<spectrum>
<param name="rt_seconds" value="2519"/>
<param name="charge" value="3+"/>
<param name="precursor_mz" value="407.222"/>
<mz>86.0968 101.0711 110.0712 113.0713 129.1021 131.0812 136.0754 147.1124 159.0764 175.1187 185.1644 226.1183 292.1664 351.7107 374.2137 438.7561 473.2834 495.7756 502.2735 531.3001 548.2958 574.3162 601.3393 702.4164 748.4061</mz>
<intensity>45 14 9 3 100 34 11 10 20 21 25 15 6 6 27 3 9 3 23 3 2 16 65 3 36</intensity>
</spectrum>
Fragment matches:
- y1 +R, 175.1187
- y3 +AQ, 374.2137
- y4 +Q, 502.2735
- y5 +V, 601.3393
- y6 +F, 748.4061
- y7²⁺ +K, 438.7561
- y8²⁺ +N, 495.7756
- y9²⁺ +A, 531.3001
- b2 +AS, 159.0764
- a2, 131.0812
- imm(Q), 101.0711
Potential peptides:
#1 ASANKFVQAQR, 99%
Monoisotopic mass: 1218.6469 Da
Share of listed intensity explained: 49%
Protein match: RNA polymerase-associated protein RapA (rapA, Q88NR0)
Residues: 853-863
Order not fixed by the main ion series: A1-S2, A9-Q10

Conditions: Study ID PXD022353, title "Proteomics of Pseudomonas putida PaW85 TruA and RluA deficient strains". Sample from Pseudomonas putida KT2440. Enzymatic digestion was performed using trypsin. Measured on LTQ Orbitrap XL.